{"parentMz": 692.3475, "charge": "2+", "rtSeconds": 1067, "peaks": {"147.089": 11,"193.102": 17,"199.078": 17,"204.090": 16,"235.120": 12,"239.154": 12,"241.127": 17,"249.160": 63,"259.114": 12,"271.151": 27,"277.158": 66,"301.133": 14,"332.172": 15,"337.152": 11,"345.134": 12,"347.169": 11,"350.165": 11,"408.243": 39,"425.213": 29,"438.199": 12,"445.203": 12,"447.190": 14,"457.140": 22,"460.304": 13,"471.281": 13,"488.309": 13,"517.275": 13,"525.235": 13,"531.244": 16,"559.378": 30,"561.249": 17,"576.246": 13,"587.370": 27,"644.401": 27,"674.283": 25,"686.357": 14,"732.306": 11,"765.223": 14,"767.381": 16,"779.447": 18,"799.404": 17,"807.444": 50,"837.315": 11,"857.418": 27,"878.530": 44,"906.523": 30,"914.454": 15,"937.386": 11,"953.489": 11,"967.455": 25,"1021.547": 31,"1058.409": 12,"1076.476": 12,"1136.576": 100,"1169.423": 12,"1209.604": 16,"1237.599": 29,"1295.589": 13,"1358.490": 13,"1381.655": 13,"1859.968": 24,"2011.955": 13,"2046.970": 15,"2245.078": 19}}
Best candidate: RFIAVGYVDDTQ
Match probability: 99%
Mods: none; Molecular formula: C62H94N16O20; Calculated mass: 1382.6830 Da; Precursor error: -1.9 ppm; Matched intensity: 26%; Cleavages seen: 7 of 11; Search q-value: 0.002; Taxon: Homo sapiens
Identified fragments:
345.134 y3-H2O
587.370 b5
807.444 b7
878.530 a8
906.523 b8
967.455 y9
1021.547 b9
1136.576 b10
1237.599 b11

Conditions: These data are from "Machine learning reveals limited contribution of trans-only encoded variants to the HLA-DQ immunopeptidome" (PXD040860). Source species: Homo sapiens. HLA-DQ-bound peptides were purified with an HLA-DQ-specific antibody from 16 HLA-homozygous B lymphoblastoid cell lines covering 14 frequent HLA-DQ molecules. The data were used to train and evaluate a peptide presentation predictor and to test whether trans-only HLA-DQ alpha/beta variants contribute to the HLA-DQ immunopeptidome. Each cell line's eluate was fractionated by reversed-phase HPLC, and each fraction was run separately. Experimental condition: run type: fraction series; strain: IHW09004; material: HLA-homozygous B lymphoblastoid cells; medium: RPMI with 15% fetal bovine serum and sodium pyruvate; extract: HLA-DQ-bound peptides (SPVL3 antibody affinity eluate); fraction: RP-HPLC fraction 20. Which protease was used? None; the peptides were measured undigested. Instrument used: TripleTOF 5600.